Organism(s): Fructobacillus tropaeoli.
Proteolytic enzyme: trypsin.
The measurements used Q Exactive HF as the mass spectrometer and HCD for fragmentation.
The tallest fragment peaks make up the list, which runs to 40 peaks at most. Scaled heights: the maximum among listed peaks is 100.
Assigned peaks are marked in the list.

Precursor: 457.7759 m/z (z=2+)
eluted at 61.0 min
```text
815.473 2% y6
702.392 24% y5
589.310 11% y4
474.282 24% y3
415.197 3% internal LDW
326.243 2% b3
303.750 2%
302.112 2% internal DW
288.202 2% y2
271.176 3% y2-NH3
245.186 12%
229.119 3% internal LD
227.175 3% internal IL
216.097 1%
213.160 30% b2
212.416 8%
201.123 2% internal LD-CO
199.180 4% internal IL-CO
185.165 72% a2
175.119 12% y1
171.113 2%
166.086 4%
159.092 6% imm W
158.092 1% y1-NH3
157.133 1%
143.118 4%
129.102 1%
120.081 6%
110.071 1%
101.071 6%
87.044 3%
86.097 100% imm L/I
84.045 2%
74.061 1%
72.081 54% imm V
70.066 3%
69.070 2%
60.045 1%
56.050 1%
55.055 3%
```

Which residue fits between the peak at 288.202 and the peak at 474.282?
A residue mass of 186.079, that of tryptophan (W), matches the observed gap of 186.080.

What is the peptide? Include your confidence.
VILDWLR
Confidence in the match: 99%

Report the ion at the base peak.
Identity of m/z 86.097: imm L/I - the immonium ion of leucine or isoleucine.